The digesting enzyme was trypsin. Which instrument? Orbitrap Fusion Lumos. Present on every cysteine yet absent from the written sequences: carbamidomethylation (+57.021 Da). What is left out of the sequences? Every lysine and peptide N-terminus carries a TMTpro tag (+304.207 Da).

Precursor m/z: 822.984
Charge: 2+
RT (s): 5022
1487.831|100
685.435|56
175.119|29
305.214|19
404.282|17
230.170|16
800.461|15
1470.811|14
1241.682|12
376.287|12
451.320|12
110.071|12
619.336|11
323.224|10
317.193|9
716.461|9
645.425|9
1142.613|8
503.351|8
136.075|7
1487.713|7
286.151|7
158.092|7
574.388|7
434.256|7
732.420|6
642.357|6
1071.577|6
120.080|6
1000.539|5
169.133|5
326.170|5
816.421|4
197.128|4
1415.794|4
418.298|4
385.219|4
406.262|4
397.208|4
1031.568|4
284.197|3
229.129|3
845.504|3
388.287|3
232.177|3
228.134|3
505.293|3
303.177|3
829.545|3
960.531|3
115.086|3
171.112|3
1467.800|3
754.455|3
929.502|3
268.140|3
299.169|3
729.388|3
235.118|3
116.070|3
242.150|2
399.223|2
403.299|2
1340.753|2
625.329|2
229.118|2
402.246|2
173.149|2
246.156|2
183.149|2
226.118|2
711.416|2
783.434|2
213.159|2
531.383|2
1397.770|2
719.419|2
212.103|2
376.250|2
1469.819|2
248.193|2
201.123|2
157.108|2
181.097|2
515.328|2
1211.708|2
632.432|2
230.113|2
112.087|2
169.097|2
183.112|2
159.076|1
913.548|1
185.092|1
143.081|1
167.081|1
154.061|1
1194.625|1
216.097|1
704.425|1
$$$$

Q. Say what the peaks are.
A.
- Imm-R-17, 112.09
- y1-18, 157.11
- y1-17, 158.09
- y1, 175.12
- y2-17, 229.13
- internal VAA, 242.15
- y2, 246.16
- tag ion, 305.21
- y3, 317.19
- internal PVE, 326.17
- a1, 376.29
- internal PVEA, 397.21
- b1, 404.28
- b2, 503.35
- b3, 574.39
- y6-17, 625.33
- y6, 642.36
- b4, 645.43
- b5, 716.46
- y7, 729.39
- y8, 816.42
- b6, 829.55
- y9, 929.50
- y10, 1000.54
- y11, 1071.58
- y12, 1142.61
- y13, 1241.68

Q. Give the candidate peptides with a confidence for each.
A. VVAAALSSPVEAAR - high, 99%

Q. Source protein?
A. Putative gag-pol protein (gag-pol, A0A346I7J8), residues 753 to 766 (other genes whose proteins hold it: 7).

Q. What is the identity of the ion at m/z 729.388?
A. m/z 729.388, ion y7, the last 7 residues (SPVEAAR), charge 1+.